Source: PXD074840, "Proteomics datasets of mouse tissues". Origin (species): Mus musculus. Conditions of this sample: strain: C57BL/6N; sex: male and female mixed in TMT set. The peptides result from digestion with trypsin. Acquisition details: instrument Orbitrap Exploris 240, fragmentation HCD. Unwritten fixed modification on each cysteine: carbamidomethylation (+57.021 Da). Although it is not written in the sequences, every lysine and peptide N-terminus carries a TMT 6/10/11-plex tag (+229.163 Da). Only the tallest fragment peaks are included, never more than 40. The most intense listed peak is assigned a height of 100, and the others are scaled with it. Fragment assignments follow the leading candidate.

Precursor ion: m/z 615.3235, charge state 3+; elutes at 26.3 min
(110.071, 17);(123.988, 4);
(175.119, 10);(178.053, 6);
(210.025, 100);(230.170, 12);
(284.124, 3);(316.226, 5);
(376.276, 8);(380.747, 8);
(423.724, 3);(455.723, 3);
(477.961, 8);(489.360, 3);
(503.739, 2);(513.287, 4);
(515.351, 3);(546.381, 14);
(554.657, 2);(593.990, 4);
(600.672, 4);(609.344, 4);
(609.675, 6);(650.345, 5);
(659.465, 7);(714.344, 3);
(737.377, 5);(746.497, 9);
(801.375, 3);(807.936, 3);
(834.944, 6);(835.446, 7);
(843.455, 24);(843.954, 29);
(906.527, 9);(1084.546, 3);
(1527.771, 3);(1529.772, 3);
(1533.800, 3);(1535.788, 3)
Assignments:
376.276  y1 +K
489.360  y2 +I
546.381  y3 +G
659.465  y4 +L
746.497  y5 +S
906.527  y6 +C
714.344  b4
801.375  b5 +S
513.287  y7-18^2
650.345  b4-64
737.377  b5-64
593.990  precursor-64^3
110.071  imm(H)
230.170  whole tag
Peptide: M[Oxidation]AEHSHCSLGIK
Conf.: 99%
Mods: oxidation on M1
Monoisotopic mass: 1842.9486 Da
Matched intensity: 28%
Source protein: Acyl-coenzyme A synthetase ACSM2, mitochondrial (Acsm2, Q8K0L3)
Residues: 230-241
Protein's organism: Mus musculus
Order not fixed by the main ion series: M1-H4